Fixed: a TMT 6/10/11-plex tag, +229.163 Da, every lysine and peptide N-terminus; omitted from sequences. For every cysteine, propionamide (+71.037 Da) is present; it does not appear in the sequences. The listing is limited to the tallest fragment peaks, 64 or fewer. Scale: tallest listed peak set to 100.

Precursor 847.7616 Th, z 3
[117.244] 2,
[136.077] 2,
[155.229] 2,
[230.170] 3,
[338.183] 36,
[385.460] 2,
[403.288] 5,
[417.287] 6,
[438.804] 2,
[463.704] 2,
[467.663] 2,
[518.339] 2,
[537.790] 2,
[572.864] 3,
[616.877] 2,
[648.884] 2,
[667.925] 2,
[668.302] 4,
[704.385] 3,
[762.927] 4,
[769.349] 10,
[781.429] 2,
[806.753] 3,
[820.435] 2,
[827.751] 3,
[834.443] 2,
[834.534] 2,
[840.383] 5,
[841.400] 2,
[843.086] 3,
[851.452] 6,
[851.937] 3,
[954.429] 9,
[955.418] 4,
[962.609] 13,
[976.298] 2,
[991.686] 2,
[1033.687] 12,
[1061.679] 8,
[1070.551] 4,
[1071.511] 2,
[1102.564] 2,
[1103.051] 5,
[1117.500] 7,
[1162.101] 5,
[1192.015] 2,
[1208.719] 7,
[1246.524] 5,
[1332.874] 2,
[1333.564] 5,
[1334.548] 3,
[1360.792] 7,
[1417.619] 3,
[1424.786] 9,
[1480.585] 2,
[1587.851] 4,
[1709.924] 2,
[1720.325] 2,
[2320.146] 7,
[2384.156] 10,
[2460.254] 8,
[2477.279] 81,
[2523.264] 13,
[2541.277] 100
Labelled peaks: 338.183 = y2 +YR; 668.302 = y5 +QSD; 769.349 = y6 +T; 840.383 = y7 +A; 954.429 = y8 +N; 1117.500 = y9 +Y; 1246.524 = y10 +E; 1333.564 = y11 +S; 417.287 = b3++ +KFV; 962.609 = b4 +E; 1061.679 = b5 +V; 1208.719 = b6 +M(ox); 1424.786 = b8 +SE; 1587.851 = b9 +Y; 851.452 = b10++ +N; 1360.792 = b8-CH4SO; 704.385 = b8-NH3++; 1033.687 = a5; 2541.277 = precursor; 136.077 = immonium Y; 230.170 = intact tag
Assignment: KFVEVM(ox)SEYNATQSDYR
Posterior probability: 99%
Lower-ranked matches: none close
Modifications: oxidation on M6 | Chemical formula: C106[13C]8H175N25[15N]2O36S | Monoisotopic mass: 2540.2623 Da | Precursor error: +0.3 ppm | Explained intensity: 54% | Backbone bonds with an ion: 11 of 16 | Organism: Mus musculus | Order not fixed by the main ion series: K1-V3, Q13-D15, Y16-R17

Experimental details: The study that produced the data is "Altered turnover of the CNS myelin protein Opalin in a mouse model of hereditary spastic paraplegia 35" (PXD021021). Sample origin: Mus musculus. Recorded for this sample: material: brain myelin; mixed conditions: wild type and FA2H knockout at 6, 13 and 17 months. Digested with trypsin. Measurements were performed with LTQ Orbitrap Velos as the instrument. The peak lists were processed by MaxQuant, which moves fragments of known charge to their 1+ m/z.